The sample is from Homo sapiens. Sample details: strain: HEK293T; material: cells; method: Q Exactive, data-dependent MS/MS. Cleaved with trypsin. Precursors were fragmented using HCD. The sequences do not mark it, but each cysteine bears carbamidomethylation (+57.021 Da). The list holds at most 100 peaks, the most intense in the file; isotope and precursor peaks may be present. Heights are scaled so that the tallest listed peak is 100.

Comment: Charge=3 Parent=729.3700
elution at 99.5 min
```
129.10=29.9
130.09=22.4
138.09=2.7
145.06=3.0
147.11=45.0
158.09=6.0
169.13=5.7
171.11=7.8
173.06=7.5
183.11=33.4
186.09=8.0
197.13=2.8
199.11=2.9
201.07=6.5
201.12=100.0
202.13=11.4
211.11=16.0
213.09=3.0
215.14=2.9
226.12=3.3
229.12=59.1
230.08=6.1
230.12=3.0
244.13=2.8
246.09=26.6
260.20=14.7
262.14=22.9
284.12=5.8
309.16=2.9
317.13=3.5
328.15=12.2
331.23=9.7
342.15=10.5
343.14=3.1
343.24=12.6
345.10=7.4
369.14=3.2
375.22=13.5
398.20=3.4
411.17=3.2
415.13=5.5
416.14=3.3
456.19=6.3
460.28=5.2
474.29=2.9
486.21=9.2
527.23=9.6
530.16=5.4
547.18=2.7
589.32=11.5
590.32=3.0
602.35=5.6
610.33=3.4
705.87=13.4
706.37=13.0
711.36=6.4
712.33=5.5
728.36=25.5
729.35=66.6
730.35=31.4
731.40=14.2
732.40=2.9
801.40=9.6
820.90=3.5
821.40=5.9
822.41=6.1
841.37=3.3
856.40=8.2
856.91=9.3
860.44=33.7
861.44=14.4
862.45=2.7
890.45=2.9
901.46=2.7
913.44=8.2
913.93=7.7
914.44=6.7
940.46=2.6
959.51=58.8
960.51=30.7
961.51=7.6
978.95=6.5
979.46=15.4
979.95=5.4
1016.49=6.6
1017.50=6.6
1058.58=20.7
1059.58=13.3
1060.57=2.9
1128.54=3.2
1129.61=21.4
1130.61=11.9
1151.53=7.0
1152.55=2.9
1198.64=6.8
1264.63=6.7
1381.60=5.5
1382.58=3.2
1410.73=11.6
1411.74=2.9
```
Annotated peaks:
147.11 y1 +K
262.14 y2 +D
375.22 y3 +L
474.29 y4 +V
602.35 y5 +Q
731.40 y6 +E
860.44 y7 +E
959.51 y8 +V
1058.58 y9 +V
1129.61 y10 +A
173.06 b2 +DG
230.08 b3 +G
345.10 b4 +D
129.10 y1-18
130.09 y1-17
244.13 y2-18
712.33 b7-18
145.06 a2
328.15 internal EPT
398.20 internal PTQA
732.40 y6 13C
861.44 y7 13C
960.51 y8 13C
961.51 y8 13C2
1059.58 y9 13C
1130.61 y10 13C
Top hit: DGGDKKEPTQAVVEEQVLDK at M+1
Confidence: fairly high
Bond coverage: 13 of 19 | From protein: Band 4.1-like protein 2 (EPB41L2, O43491) | Position in protein: 95-114 | Observed mass: 2185.088 Da (M+1 peak)